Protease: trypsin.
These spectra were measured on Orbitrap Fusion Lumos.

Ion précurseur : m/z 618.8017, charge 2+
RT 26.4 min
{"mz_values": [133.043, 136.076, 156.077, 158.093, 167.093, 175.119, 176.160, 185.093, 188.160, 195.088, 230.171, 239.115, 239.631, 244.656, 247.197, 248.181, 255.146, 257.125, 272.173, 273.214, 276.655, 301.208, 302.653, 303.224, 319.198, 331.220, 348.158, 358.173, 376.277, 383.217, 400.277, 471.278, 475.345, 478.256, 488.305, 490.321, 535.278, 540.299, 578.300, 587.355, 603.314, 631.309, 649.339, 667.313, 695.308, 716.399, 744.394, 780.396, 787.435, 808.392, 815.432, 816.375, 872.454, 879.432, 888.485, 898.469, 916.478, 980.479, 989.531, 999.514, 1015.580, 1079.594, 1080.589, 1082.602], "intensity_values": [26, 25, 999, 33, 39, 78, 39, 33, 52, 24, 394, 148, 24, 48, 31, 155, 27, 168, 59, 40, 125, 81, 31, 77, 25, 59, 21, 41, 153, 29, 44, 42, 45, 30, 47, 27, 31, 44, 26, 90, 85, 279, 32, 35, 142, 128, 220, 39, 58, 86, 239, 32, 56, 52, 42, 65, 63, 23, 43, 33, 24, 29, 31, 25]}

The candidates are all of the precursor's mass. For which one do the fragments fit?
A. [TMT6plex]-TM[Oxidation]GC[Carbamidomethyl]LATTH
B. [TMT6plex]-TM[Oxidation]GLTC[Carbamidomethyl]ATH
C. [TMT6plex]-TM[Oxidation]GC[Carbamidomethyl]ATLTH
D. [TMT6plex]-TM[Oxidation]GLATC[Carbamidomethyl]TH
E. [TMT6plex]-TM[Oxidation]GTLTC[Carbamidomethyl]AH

The answer is [TMT6plex]-TM[Oxidation]GC[Carbamidomethyl]LATTH, option A. Looking at matched b and y ions, we get 10 for A, 6 for B, 7 for C, 6 for D and 4 for E.

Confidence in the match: 0.99
Identified fragments: 133.043: imm. C(cam), 156.077: y1, 230.171: cleaved tag, 239.115: y2-H2O, 257.125: y2, 303.224: a1, 331.220: b1, 358.173: y3, 471.278: b3-CH4SO, 478.256: b2, 535.278: b3, 631.309: b4-CH4SO, 667.313: a4, 695.308: b4, 744.394: b5-CH4SO, 780.396: a5, 808.392: b5, 815.432: b6-CH4SO, 879.432: b6, 916.478: b7-CH4SO, 980.479: b7